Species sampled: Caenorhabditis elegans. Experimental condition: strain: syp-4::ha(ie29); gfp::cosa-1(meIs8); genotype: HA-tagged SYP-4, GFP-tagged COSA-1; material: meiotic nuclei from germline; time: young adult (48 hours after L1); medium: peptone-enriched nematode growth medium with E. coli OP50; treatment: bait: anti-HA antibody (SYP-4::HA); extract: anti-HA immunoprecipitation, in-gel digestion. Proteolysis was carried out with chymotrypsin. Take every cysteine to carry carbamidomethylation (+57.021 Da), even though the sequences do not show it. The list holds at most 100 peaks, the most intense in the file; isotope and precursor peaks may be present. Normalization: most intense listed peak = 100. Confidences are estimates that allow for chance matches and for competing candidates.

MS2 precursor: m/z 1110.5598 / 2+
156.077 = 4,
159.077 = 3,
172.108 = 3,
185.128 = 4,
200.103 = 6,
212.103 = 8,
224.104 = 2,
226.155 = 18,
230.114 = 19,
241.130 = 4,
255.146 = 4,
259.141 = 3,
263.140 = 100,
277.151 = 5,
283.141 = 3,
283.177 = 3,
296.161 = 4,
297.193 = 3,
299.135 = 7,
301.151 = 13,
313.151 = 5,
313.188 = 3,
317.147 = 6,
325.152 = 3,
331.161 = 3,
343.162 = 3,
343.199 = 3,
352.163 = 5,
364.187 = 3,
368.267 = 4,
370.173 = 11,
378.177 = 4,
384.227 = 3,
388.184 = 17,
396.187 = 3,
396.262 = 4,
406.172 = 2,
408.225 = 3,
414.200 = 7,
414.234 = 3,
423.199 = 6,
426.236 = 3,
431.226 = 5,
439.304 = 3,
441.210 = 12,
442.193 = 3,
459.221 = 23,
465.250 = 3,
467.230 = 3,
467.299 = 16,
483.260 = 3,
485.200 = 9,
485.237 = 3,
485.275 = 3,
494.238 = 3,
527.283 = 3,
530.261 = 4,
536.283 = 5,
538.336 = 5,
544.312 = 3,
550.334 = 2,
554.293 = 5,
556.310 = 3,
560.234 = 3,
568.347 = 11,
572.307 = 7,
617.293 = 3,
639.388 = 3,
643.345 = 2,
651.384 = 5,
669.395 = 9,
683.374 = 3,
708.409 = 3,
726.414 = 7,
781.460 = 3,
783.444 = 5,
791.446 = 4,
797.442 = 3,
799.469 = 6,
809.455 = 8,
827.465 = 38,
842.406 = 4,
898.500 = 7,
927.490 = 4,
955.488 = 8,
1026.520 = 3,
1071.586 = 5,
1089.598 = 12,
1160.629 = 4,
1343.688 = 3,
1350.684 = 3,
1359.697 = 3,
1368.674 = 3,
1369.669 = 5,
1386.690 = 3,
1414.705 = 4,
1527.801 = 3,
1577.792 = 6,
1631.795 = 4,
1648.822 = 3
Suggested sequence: ASTQAIASNSEAPKGIATTGTPF
Probability correct: 0.90
Alternative assignments: none close
Mods: none; Formula: C95H154N26O35; Bond coverage: 9 of 22; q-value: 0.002; Protein: Probable NADH dehydrogenase [ubiquinone] iron-sulfur protein 7, mitochondrial (nduf-7, Q94360); Position in protein: 17-39; Observed mass: 2219.105 Da; Residues whose order the peaks leave open: A1-S2, T3-Q4, S8-E11, P13-G20, P22-F23
Ion assignments: b2 at 159.077; y2 at 263.140; internal-TQA-H2O at 283.141; internal-PKG at 283.177; internal-APK at 297.193; internal-STQ-H2O at 299.135; internal-TQA at 301.151; internal-QAI at 313.188; internal-STQ at 317.147; internal-ATTG at 331.161; internal-AIAS at 343.199; y3 at 364.187; b4-H2O at 370.173; internal-QAIA at 384.227; b4 at 388.184; internal-PKGI at 396.262; internal-TQAI at 414.234; internal-EAPK at 426.236; a5 at 431.226; b5-H2O at 441.210; b5-NH3 at 442.193; b5 at 459.221; internal-PKGIA at 467.299; a6 at 544.312; b6-H2O at 554.293; internal-PKGIAT at 568.347; b6 at 572.307; b7 at 643.345; y11-H2O at 1071.586; y11 at 1089.598; y12 at 1160.629; y16 at 1577.792; y17-NH3 at 1631.795; y17 at 1648.822